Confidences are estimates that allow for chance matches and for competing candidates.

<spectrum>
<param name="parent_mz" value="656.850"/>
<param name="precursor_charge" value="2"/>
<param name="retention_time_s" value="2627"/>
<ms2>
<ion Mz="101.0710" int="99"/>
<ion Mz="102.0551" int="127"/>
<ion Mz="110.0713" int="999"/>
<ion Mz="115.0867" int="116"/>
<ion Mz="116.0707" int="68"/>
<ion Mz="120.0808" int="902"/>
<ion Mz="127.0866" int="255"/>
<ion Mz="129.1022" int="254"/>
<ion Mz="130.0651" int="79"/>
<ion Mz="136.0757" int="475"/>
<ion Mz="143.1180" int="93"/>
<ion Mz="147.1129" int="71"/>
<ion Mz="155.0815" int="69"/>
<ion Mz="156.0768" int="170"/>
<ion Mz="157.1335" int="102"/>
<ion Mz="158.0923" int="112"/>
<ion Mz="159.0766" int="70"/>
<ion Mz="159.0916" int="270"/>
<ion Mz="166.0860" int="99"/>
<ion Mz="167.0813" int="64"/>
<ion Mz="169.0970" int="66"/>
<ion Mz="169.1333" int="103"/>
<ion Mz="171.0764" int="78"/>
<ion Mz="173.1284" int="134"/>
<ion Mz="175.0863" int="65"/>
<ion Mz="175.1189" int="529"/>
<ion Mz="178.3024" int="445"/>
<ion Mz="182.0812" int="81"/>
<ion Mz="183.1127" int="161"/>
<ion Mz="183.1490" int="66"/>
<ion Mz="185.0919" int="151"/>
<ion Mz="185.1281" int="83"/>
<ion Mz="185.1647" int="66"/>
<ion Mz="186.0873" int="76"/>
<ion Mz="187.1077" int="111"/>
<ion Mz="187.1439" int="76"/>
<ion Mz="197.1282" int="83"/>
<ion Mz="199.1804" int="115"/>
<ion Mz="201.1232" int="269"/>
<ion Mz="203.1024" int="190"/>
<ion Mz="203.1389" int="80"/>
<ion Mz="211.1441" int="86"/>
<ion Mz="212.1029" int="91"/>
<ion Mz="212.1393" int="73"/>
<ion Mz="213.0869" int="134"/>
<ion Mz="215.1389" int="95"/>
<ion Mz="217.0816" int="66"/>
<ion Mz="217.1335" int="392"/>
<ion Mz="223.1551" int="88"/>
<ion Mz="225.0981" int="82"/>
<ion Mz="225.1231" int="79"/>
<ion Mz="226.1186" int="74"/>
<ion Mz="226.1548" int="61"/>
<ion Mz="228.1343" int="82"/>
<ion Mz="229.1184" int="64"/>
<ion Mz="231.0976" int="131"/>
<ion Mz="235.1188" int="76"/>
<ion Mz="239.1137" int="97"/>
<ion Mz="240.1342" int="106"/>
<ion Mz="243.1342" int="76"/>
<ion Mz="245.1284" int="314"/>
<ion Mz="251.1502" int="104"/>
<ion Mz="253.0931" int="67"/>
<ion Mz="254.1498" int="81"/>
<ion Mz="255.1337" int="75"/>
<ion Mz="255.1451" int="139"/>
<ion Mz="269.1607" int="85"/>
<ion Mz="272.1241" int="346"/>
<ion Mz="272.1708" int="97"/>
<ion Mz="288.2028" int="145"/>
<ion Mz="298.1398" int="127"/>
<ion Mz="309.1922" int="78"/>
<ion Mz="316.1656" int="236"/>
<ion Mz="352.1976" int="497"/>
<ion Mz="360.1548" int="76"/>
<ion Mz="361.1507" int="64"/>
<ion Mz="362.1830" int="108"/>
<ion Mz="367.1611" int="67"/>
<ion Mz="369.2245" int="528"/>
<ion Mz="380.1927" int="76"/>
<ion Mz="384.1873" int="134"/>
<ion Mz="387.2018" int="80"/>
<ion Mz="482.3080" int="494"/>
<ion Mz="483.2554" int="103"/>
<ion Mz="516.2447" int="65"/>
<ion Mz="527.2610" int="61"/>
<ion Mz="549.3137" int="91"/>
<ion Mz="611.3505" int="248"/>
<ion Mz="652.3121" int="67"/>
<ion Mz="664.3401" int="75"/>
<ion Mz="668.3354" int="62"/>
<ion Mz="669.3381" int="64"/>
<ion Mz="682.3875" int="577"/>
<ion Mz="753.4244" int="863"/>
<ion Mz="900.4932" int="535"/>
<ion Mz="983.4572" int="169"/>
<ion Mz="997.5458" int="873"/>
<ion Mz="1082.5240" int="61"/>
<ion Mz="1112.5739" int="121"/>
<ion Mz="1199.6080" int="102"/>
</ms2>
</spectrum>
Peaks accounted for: [(120.08, "imm(F)"), (997.55, "y9+"), (753.42, "y7+"), (682.39, "y6+"), (900.49, "y8+"), (175.12, "y1+"), (369.22, "y3+"), (352.20, "y3-NH3+"), (482.31, "y4+"), (217.13, "PF-CO internal"), (272.12, "AAE internal"), (245.13, "PF internal"), (201.12, "b2+"), (611.35, "y5+"), (316.17, "PFA internal"), (183.11, "b2-H2O+"), (185.09, "DP-CO internal"), (255.15, "y2-NH3+"), (173.13, "a2+"), (213.09, "DP internal"), (298.14, "b3-H2O+"), (102.06, "imm(E)"), (1112.57, "y10+"), (158.09, "y1-NH3+"), (1199.61, "y11+"), (272.17, "y2+"), (215.14, "EL-CO internal"), (211.14, "LP internal"), (387.20, "PFAA internal"), (225.12, "EL-H2O internal"), (243.13, "EL internal"), (360.15, "DPF internal"), (183.15, "LP-CO internal"), (516.24, "PFAAE internal")]
Top candidate: LSDPFAAELPPR
Confidence: 99%
PTMs: none
Elemental formula: C60H93N15O18
Calculated monoisotopic mass: 1311.6823 Da
Intensity explained: 55%
Backbone bonds with an ion: 11 of 11
Order not fixed by the main ion series: none

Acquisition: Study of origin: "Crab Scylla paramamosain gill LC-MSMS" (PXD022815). Sample from Scylla paramamosain. Label-free proteomics of mud crab gills to study responses to low (5 ppt) and high (33 ppt) salinity compared with 25 ppt control, after 6 hours and 10 days of exposure. Three individuals per group were sampled. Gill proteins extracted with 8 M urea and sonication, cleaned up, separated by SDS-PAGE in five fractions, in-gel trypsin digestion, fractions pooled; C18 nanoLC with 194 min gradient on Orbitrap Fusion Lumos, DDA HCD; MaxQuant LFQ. Proteolytic enzyme: trypsin. Instrument: Orbitrap Fusion Lumos, HCD.